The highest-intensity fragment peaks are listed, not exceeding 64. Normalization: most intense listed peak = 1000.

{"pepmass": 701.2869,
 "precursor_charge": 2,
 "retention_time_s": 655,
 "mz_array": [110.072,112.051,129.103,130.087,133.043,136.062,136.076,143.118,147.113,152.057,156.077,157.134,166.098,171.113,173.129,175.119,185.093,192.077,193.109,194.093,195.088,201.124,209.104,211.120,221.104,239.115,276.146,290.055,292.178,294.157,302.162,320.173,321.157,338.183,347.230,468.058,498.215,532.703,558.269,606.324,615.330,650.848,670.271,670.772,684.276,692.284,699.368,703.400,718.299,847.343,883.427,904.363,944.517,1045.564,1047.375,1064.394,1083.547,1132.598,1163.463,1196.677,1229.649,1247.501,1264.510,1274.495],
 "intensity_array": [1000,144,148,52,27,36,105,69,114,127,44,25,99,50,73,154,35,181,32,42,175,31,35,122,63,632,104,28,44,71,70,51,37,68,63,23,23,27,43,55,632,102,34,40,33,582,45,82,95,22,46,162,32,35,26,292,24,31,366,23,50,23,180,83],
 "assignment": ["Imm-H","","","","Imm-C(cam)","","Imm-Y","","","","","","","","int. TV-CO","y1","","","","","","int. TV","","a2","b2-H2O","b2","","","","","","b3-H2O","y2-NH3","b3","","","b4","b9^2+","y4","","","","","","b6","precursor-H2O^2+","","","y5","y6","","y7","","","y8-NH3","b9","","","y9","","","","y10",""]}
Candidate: HTVC(+57.02)GEC(+57.02)GYYR
ID confidence: firm
Mods: carbamidomethylation on C4 and carbamidomethylation on C7
Elemental formula: C58H84N18O19S2
Monoisotopic mass: 1400.5602 Da
Explained intensity: 57%

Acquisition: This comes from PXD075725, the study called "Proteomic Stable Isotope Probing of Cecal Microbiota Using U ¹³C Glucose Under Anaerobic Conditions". Experimental condition: organism: mouse cecal microbiota; treatment: 100% U-13C glucose labelling; medium: deoxygenated M9 medium with 0.3 g/L sodium thioglycolate; setting: anaerobic incubation. Enzyme: trypsin. How were the spectra acquired? On Orbitrap Fusion Lumos, using HCD.